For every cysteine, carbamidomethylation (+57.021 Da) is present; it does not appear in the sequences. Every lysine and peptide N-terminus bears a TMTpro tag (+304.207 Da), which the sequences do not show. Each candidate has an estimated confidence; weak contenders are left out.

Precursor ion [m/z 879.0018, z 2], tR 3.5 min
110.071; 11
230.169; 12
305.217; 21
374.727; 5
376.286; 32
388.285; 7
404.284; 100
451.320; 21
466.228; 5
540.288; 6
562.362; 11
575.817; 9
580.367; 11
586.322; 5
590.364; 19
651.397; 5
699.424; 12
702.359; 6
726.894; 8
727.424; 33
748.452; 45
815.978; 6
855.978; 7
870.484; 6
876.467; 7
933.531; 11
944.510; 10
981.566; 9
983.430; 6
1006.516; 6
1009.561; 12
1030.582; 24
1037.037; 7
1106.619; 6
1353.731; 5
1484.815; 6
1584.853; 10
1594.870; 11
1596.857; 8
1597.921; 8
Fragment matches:
| m/z | ion |
|---|---|
| 451.32 | y1 |
| 580.37 | y2 |
| 651.40 | y3 |
| 748.45 | y4 |
| 933.53 | y6 |
| 1030.58 | y7 |
| 1353.73 | y9 |
| 404.28 | b1 |
| 590.36 | b2 |
| 727.42 | b3 |
| 1009.56 | b6 |
| 1106.62 | b7 |
| 575.82 | y8-NH3++ |
| 376.29 | a1 |
| 562.36 | a2 |
| 699.42 | a3 |
| 981.57 | a6 |
| 870.48 | prec-NH3++ |
| 110.07 | immonium H |
| 305.22 | whole tag |
Sequences that fit:
1. VWHPANPAEK | 0.99
Monoisotopic mass: 1755.9917 Da
Precursor error: -1.5 ppm
Share of listed intensity explained: 73%
Bonds covered: 8 of 9
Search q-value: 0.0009
Taxon: Homo sapiens
Termini: one end was not made by the enzyme
Order taken from the database: A5-N6

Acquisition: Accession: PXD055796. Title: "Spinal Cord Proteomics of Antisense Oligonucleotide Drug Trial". The sample derives from Homo sapiens. Recorded for this sample: run type: fraction series; material: spinal cord tissue; extract: high-pH reversed-phase peptide fraction; fraction: 06. The proteins underwent trypsin digestion. Peptides were fragmented with HCD and the spectra were recorded on Orbitrap Astral.